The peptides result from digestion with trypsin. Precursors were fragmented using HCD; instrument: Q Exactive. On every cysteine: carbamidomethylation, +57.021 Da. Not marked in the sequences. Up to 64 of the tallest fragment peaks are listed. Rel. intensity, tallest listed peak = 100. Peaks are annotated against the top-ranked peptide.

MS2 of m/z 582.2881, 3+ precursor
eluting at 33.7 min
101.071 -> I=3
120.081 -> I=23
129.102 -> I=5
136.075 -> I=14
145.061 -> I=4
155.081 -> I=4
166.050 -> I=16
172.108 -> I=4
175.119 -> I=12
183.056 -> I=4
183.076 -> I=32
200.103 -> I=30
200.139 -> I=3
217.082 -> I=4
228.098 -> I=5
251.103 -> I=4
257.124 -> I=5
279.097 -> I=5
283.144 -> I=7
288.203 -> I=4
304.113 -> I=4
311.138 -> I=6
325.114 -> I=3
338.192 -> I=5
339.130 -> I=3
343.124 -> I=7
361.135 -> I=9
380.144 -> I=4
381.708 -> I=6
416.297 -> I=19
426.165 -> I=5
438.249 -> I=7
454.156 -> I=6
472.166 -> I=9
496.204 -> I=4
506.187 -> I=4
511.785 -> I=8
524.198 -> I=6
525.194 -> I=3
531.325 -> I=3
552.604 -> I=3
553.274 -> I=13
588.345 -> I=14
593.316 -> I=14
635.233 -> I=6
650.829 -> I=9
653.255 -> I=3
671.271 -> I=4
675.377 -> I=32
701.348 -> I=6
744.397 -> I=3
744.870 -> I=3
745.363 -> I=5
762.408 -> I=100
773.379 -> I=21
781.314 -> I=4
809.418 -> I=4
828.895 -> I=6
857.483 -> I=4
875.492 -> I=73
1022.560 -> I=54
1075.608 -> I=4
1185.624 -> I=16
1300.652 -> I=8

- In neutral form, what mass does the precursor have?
  The value is 1743.842 Da, the product of (m/z − 1.00728) and 3.

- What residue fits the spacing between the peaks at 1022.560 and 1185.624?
  The gap comes to 163.064. The residue that fits is tyrosine (Y), residue mass 163.063.

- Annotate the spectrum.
  175.119  y1 +R
288.203  y2 +I
416.297  y3 +K
531.325  y4 +D
588.345  y5 +G
675.377  y6 +S
338.192  y6(2+)
762.408  y7 +S
381.708  y7(2+)
875.492  y8 +L
438.249  y8(2+)
1022.560  y9 +F
511.785  y9(2+)
1185.624  y10 +Y
593.316  y10(2+)
1300.652  y11 +D
650.829  y11(2+)
701.348  y12(2+) +T
744.870  y13(2+) +S
773.379  y14(2+) +G
200.103  b2 +AQ
257.124  b3 +G
200.139  y3-NH3(2+)
744.397  y7-H2O
857.483  y8-H2O
828.895  y15-NH3(2+)
183.076  b2-NH3
172.108  a2
145.061  int GS
217.082  int TD
251.103  int DY-CO
279.097  int DY
283.144  int YF-CO
304.113  int STD
311.138  int YF
361.135  int GSTD
380.144  int TDY
426.165  int DYF
101.071  imm. Q
120.081  imm. F
136.075  imm. Y

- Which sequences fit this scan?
  AQGSTDYFLSSGDKIR [very high, 99%]

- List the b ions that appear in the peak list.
  b2 and b3.

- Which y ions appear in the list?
  y1, y2, y3, y4, y5, y6, y7, y8, y9, y10, y11, y12, y13 and y14.